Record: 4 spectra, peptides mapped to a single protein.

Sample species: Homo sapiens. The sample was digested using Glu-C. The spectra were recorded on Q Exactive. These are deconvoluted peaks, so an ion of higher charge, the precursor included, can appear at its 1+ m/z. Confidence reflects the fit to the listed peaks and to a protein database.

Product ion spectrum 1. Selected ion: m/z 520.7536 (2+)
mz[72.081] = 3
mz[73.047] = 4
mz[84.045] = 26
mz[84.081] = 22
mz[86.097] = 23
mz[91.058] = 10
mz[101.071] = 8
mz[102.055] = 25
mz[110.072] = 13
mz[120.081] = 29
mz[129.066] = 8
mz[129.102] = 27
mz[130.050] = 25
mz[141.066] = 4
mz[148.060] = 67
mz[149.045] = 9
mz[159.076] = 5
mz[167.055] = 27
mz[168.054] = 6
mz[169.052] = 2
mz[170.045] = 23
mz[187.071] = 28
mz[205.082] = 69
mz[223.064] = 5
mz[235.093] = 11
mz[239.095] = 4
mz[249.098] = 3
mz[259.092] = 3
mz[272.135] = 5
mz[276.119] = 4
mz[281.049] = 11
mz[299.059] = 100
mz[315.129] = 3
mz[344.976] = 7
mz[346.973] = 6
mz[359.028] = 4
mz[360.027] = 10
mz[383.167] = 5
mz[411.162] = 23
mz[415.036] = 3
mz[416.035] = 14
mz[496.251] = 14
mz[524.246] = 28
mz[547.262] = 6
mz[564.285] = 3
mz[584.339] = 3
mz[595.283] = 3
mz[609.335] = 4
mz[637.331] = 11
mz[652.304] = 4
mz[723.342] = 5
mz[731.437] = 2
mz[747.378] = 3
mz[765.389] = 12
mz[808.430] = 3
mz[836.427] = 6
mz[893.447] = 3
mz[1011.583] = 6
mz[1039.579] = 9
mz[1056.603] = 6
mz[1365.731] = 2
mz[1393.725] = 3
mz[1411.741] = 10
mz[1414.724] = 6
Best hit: SGEHIIAGAGE
P(correct): 0.99
Fragment annotation:
84.05,imm(E-H2O)
86.10,imm(L/I)
102.06,imm(E)
110.07,imm(H)
130.05,y1-H2O
148.06,y1
187.07,y2-H2O
205.08,y2
276.12,y3
315.13,y4-H2O
383.17,a4
411.16,b4
496.25,a5
524.25,b5
609.34,a6
637.33,b6
747.38,b8-H2O
765.39,b8
808.43,a9
836.43,b9
893.45,b10

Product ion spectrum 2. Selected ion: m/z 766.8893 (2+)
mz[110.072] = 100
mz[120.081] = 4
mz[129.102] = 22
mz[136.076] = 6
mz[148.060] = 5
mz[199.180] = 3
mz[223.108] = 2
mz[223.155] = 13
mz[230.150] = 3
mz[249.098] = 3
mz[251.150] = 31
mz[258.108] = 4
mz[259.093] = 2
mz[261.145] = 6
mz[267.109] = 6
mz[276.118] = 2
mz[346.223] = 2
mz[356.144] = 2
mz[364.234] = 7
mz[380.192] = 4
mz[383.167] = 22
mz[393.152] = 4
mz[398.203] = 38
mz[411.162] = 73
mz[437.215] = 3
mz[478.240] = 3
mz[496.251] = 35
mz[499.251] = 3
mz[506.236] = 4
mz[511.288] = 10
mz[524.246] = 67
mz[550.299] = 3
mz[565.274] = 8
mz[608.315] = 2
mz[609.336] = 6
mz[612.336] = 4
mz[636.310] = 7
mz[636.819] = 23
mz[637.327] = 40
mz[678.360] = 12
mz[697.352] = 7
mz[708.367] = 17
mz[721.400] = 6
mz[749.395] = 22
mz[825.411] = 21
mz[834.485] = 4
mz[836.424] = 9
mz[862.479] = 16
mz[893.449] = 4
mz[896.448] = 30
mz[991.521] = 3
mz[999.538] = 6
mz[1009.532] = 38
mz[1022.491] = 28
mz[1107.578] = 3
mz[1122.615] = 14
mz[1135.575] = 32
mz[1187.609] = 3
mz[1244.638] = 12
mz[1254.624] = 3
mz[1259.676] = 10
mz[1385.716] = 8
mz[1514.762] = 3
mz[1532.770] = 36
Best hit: SGEHIIAGAGELHLE
P(correct): 0.99
Fragment annotation:
110.07,imm(H)
148.06,y1
223.16,int(HI-CO)
249.10,int(EH-H2O)
251.15,int(HI)
258.11,int(AGE)
261.15,y2
267.11,int(EH)
364.23,int(HII)
380.19,y3-H2O
383.17,a4
393.15,b4-H2O
398.20,y3
411.16,b4
437.22,int(GEHI)
496.25,a5
506.24,b5-H2O
511.29,y4
524.25,b5
609.34,a6
636.82,b13²⁺
637.33,b6
697.35,y6
708.37,b7
825.41,y8
836.42,b9
893.45,b10
896.45,y9
991.52,y10-H2O
1009.53,y10
1022.49,b11
1107.58,a12
1122.62,y11
1135.58,b12
1254.62,b13-H2O
1259.68,y12
1385.72,b14
1532.77,prec

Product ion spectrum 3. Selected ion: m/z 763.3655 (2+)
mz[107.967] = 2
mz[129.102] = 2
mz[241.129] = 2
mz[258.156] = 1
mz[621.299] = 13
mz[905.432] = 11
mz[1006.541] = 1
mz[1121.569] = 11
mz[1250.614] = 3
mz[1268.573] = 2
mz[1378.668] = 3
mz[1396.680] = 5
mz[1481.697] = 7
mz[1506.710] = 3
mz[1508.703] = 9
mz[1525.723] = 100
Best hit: TRFTDTRKDEQE
P(correct): 0.99
Fragment annotation:
241.13,b2-NH3
258.16,b2
621.30,b5
905.43,y7
1006.54,b8
1121.57,b9
1250.61,b10
1268.57,y10
1378.67,b11
1525.72,prec

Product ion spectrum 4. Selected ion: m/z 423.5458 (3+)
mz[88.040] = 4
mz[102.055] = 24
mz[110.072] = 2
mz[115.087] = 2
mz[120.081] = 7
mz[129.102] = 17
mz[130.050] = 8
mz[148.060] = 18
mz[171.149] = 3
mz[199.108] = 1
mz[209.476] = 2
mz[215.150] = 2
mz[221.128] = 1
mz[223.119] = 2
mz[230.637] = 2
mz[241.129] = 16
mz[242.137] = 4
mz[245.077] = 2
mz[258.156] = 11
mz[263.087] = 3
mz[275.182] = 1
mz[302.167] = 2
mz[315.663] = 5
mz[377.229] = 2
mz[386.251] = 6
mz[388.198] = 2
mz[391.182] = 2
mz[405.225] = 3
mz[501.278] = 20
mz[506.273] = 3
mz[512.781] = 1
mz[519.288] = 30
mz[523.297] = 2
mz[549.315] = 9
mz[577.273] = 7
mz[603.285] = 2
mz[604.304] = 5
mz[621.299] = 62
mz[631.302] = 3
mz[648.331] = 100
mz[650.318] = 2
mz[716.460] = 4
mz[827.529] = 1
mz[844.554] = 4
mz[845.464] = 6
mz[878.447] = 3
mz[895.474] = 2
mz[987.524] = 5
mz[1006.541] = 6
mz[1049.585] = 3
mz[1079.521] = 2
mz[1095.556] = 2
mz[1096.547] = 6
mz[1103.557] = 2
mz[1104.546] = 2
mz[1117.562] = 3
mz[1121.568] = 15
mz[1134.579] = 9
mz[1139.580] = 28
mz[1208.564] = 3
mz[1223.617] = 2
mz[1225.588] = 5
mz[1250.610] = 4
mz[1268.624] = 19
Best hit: TRFTDTRKDE
P(correct): 0.99
Fragment annotation:
88.04,imm(D)
102.06,imm(E)
120.08,imm(F)
130.05,y1-H2O
148.06,y1
241.13,b2-NH3
245.08,y2-H2O
258.16,b2
263.09,y2
315.66,y5-H2O²⁺
377.23,a3
386.25,int(TRK)
388.20,b3-NH3
391.18,y3
405.23,b3
501.28,int(DTRK)
506.27,b4
603.29,b5-H2O
621.30,b5
631.30,y5-NH3
648.33,y5
878.45,b7
1006.54,b8
1103.56,b9-H2O
1104.55,b9-NH3
1121.57,b9
1268.62,prec

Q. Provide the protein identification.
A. Elongation factor 2 (EEF2, P13639).

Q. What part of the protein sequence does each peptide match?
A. TRFTDTRKDE (54-63), TRFTDTRKDEQE (54-65), SGEHIIAGAGE (541-551), SGEHIIAGAGELHLE (541-555).

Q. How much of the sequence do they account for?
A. Residues covered: 27; residues in the protein: 858; coverage: 3%.